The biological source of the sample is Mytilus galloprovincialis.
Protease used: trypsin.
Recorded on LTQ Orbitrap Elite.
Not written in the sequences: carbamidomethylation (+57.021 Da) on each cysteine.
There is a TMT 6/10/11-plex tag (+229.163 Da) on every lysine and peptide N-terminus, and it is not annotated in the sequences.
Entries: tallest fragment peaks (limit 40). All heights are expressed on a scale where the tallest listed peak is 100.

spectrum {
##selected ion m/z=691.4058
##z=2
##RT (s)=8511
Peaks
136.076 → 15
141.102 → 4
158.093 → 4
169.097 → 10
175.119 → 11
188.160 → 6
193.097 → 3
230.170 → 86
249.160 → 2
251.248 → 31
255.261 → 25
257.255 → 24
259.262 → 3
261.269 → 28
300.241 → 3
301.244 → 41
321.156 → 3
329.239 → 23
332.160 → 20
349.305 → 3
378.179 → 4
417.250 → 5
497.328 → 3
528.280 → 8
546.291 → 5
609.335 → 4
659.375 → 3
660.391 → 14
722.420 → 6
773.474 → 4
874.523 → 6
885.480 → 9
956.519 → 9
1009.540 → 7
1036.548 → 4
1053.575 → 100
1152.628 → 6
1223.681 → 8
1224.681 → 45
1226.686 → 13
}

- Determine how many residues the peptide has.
  Length: 10 residues.

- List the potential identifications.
  VPAYITLGYR (prob. 99%)

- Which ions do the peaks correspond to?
  imm(Y) 136.076 | int(PA-CO) 141.102 | y1-NH3 158.093 | int(PA) 169.097 | y1 175.119 | whole tag 230.170 | a1 301.244 | y2-NH3 321.156 | b1 329.239 | int(PAY) 332.160 | y3-NH3 378.179 | b3 497.328 | int(PAYIT) 546.291 | y5 609.335 | int(PAYITL) 659.375 | b4 660.391 | y6 722.420 | b5 773.474 | b6 874.523 | y7 885.480 | y8 956.519 | y9-NH3 1036.548 | y9 1053.575

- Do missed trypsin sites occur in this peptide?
  It has none.